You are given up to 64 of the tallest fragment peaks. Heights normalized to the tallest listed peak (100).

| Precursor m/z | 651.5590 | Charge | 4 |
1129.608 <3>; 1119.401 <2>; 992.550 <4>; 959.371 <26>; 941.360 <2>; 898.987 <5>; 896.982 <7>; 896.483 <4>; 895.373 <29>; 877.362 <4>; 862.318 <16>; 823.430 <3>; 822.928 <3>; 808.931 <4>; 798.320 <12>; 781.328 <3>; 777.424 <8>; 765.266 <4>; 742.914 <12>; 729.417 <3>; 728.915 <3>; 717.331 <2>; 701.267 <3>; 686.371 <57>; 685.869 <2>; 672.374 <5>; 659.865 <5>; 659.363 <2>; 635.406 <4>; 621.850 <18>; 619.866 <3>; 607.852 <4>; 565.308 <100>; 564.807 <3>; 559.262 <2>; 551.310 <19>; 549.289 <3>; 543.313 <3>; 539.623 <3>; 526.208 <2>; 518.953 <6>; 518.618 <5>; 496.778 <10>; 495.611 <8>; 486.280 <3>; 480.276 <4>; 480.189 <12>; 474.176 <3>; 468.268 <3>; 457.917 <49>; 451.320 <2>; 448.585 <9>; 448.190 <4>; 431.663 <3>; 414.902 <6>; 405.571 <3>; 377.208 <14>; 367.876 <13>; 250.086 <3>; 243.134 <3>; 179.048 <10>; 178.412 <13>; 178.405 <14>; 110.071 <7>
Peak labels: H immonium = 110.071 | y1 = 179.048 | int. IE = 243.134 | y2 = 250.086 | b7+++ = 377.208 | b8+++ = 414.902 | y8++ = 431.663 | y9-CH4SO++ = 448.190 | b9+++ = 457.917 | b5++ = 468.268 | y4 = 474.176 | y9++ = 480.189 | b10+++ = 495.611 | b6++ = 496.778 | int. PGM(+15.99)SH = 526.208 | b7++ = 565.308 | b8++ = 621.850 | b9++ = 686.371 | y7-CH4SO = 701.267 | b10++ = 742.914 | y7 = 765.266 | y8-CH4SO = 798.320 | b11++ = 822.928 | b11++ 13C = 823.430 | y8 = 862.318 | y9-CH4SO = 895.373 | y9-H2O = 941.360 | y9 = 959.371 | b6 = 992.550 | y10 = 1119.401 | b7 = 1129.608
Best match: (+304.21)-RPTFEGHIEIC(+57.02)PPGM(+15.99)SHSAC(+57.02)
Confidence in the match: 95%
PTMs: a TMTpro tag on the N-terminus, carbamidomethylation on C11, oxidation on M15 and carbamidomethylation on C20
Chemical formula: C104[13C]7H172N30[15N]2O34S3
Calculated mass: 2602.2051 Da
Precursor mass error: +0.7 ppm
Matched intensity: 71%
Bonds covered: 12 of 19
Source protein: Serine/threonine-protein phosphatase 6 regulatory subunit 3 (PPP6R3, Q5H9R7)
Precursor neutral mass: 2602.207 Da
Specificity: one end was not made by the enzyme

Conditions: The biological source of the sample is Homo sapiens. Recorded for this sample: strain: HCT116; material: cell lysate; extract: soluble fraction after 48-58 °C heat gradient; multiplexed treatments: water control, O-acetyl-ADP-ribose, ADP-ribose, nicotinamide, NAD, AMP (1 mM each). Protein digestion was performed with trypsin. Fragmentation: HCD; instrument: Orbitrap Fusion Lumos.